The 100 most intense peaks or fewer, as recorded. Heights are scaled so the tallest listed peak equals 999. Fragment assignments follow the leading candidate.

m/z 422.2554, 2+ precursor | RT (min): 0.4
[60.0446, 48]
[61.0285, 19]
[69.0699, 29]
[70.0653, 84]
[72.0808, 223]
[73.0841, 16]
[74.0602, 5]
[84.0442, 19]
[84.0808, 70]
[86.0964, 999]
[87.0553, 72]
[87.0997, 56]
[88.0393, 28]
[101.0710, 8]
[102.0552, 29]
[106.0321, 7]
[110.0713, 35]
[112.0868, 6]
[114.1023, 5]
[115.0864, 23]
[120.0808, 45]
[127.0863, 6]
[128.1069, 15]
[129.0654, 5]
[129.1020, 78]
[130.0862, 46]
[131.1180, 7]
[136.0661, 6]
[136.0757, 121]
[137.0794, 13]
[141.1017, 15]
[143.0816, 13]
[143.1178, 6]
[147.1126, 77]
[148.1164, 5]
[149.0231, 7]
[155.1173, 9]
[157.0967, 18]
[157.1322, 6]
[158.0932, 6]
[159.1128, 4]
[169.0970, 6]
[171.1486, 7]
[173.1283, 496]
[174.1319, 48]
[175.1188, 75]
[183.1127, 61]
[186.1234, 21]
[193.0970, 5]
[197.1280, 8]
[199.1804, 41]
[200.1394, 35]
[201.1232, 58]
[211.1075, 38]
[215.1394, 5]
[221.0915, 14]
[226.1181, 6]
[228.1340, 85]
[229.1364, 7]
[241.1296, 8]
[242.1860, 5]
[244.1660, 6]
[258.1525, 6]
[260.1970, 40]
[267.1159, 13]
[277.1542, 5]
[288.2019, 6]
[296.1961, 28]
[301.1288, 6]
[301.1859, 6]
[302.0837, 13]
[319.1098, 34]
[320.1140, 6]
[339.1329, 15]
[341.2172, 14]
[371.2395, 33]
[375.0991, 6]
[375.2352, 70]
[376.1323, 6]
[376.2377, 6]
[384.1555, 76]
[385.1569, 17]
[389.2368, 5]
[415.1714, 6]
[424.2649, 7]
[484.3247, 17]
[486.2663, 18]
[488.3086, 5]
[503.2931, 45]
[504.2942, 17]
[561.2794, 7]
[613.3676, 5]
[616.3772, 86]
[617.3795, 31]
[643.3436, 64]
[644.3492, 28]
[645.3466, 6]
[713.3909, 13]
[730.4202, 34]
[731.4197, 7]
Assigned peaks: 175.1188 = y1 +R; 288.2019 = y2 +I; 375.2352 = y3 +S; 503.2931 = y4 +Q; 616.3772 = y5 +I; 730.4202 = y6 +N; 228.1340 = b2 +IN; 341.2172 = b3 +I; 158.0932 = y1-NH3; 486.2663 = y4-NH3; 713.3909 = y6-NH3; 211.1075 = b2-NH3; 200.1394 = a2; 173.1283 = internal SI-CO; 183.1127 = internal SI-H2O; 201.1232 = internal SI; 60.0446 = S immonium; 84.0442 = Q-NH3 immonium; 86.0964 = L/I immonium; 87.0553 = N immonium; 101.0710 = Q immonium; 112.0868 = R-NH3 immonium; 87.0997 = L/I immonium M+1; 174.1319 = internal SI-CO M+1; 229.1364 = b2 M+1; 376.2377 = y3 M+1; 504.2942 = y4 M+1; 617.3795 = y5 M+1; 731.4197 = y6 M+1
Peptide candidates:
#1 INIQSIR, 0.50
#2 LNLQSLR, 0.50
These differ only by I and L, which have the same mass.
Observed mass: 842.496 Da

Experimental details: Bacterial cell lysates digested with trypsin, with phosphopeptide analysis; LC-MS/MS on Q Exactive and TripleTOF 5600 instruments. The sample: organism: Helicobacter pylori. enzyme=trypsin.